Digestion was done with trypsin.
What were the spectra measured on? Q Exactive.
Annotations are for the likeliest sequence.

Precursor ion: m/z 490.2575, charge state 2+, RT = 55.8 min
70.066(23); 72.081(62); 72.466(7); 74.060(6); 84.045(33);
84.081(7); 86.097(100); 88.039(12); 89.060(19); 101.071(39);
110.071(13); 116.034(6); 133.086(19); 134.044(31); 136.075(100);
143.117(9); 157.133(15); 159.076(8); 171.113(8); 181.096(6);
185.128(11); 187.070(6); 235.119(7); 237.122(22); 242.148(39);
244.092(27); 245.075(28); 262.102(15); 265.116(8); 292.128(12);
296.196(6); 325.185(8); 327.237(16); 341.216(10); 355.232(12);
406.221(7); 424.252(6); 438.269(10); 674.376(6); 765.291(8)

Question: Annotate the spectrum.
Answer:
m/z 134.044: y(1)+
m/z 262.102: y(2)+
m/z 185.128: b(2)+
m/z 242.148: b(3)+
m/z 355.232: b(4)+
m/z 116.034: y(1)-H2O+
m/z 244.092: y(2)-H2O+
m/z 245.075: y(2)-NH3+
m/z 157.133: a(2)+
m/z 327.237: a(4)+
m/z 143.117: int. GL-CO
m/z 171.113: int. GL
m/z 237.122: int. TY-CO
m/z 265.116: int. TY
m/z 292.128: int. YQ
m/z 341.216: int. AGLV
m/z 72.081: imm V
m/z 74.060: imm T
m/z 84.045: imm Q-NH3
m/z 86.097: imm L/I
m/z 88.039: imm D
m/z 101.071: imm Q
m/z 136.075: imm Y

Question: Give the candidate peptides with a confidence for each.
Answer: LAGLVTYQD
Match probability: 99%
Also possible: none

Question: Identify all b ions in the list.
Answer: b2, b3 and b4.

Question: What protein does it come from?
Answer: Nitrate ABC transporter, integral membrane subunit (Modular protein) (nrtB, A0A0K2G9T2), residues 317 to 325.

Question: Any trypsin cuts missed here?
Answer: Missed cleavages: none.

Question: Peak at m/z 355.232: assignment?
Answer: The ion observed at m/z 355.232 is b(4)+. It represents the first 4 residues (LAGL), charge 1+.